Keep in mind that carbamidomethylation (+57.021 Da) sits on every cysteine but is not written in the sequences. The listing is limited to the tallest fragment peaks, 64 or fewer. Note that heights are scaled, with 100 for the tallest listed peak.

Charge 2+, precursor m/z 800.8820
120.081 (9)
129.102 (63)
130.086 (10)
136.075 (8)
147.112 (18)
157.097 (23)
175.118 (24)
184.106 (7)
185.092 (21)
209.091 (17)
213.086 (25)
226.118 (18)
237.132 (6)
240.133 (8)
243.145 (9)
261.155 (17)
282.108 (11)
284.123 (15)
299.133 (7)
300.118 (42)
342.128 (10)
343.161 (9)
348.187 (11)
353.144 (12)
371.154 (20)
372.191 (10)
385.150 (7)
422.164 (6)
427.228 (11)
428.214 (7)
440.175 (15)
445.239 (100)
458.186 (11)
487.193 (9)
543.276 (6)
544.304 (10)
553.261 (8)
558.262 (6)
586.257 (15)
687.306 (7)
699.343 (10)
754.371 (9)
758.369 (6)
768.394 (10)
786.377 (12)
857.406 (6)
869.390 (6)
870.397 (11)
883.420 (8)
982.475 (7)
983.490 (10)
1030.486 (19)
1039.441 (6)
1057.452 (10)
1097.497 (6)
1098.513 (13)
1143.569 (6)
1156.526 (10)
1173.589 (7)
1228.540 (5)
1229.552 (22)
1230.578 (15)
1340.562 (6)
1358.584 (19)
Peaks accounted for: 147.11 -> y1 +K | 261.16 -> y2 +N | 348.19 -> y3 +S | 445.24 -> y4 +P | 544.30 -> y5 +V | 768.39 -> y7 +SH | 883.42 -> y8 +D | 1030.49 -> y9 +F | 1143.57 -> y10 +I | 185.09 -> b2 +SP | 300.12 -> b3 +D | 371.15 -> b4 +A | 458.19 -> b5 +S | 1057.45 -> b10 | 1156.53 -> b11 +V | 129.10 -> y1-H2O | 130.09 -> y1-NH3 | 427.23 -> y4-H2O | 428.21 -> y4-NH3 | 282.11 -> b3-H2O | 353.14 -> b4-H2O | 440.18 -> b5-H2O | 553.26 -> b6-H2O | 1039.44 -> b10-H2O | 157.10 -> a2 | 343.16 -> a4 | 213.09 -> internal PD | 237.13 -> internal HV | 284.12 -> internal PDA | 299.13 -> internal PSN | 487.19 -> internal FDSH | 120.08 -> immonium F
Proposed sequence: SPDASIFDSHVPSNK
Confidence: very strong
Other contenders: none
Mods: none | Elemental formula: C69H105N19O25 | Calculated mass: 1599.7529 Da | Share of listed intensity explained: 63% | Bond coverage: 12 of 14 | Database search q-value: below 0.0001 | Source protein: Zinc finger CCCH domain-containing protein 14 (Zc3h14, Q8BJ05) | Protein positions: 85-99 | Neutral mass: 1599.749 Da | Order not shown by the fragments: S1-P2, S9-H10
Probable second peptide in the scan: NKEMDIDESLYSR/2 at m/z 800.37, with 175.12 -> y1 | 243.15 -> b2 | 754.37 -> y6 | 869.39 -> y7 | 982.48 -> y8 | 1228.54 -> y10

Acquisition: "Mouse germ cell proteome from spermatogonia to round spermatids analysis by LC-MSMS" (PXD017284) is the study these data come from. The biological source of the sample is Mus musculus. Sample details: material: male germ cells; fraction: fraction 1. Protein cleavage by trypsin. The measurements used Q Exactive HF as the mass spectrometer and HCD for fragmentation.